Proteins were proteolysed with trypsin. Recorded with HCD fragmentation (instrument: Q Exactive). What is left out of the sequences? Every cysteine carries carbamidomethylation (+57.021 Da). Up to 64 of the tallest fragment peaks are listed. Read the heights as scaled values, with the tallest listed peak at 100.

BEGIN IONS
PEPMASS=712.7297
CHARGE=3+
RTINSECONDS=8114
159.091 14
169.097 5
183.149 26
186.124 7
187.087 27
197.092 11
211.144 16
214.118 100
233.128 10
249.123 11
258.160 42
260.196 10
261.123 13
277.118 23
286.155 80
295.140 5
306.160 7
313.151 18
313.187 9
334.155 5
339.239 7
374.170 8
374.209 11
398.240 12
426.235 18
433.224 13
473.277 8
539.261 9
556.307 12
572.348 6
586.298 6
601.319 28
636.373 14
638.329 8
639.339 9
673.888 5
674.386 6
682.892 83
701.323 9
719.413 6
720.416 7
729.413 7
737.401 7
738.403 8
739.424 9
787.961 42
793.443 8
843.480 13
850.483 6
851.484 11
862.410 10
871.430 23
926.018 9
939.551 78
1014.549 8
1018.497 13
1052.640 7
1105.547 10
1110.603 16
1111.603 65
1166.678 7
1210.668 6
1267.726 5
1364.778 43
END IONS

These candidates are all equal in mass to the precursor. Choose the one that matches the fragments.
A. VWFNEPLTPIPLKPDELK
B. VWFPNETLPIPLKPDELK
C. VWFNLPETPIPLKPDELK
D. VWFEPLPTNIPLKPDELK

Candidate D. How many b and y ions does each candidate match? 8 for A, 8 for B, 8 for C and 13 for D.

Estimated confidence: 99%
Peak labels: 682.892 y12++; 286.155 b2; 939.551 y8; 1364.778 y12; 258.160 a2; 787.961 y14++; 601.319 y5; 183.149 int(PL-CO); 277.118 int(FE); 313.151 int(PTN); 426.235 int(LPTN); 211.144 int(PL); 636.373 int(PLPTNI); 159.091 W immonium; 433.224 b3; 843.480 y15-H2O++; 249.123 int(FE-CO); 260.196 y2; 926.018 y16++; 374.170 int(FEP); 306.160 int(WF-CO); 1052.640 y9; 729.413 y6; 339.239 int(PLK); 1166.678 y10; 674.386 y12-NH3++; 673.888 y12-H2O++; 295.140 int(PTN-H2O); 334.155 int(WF); 1267.726 y11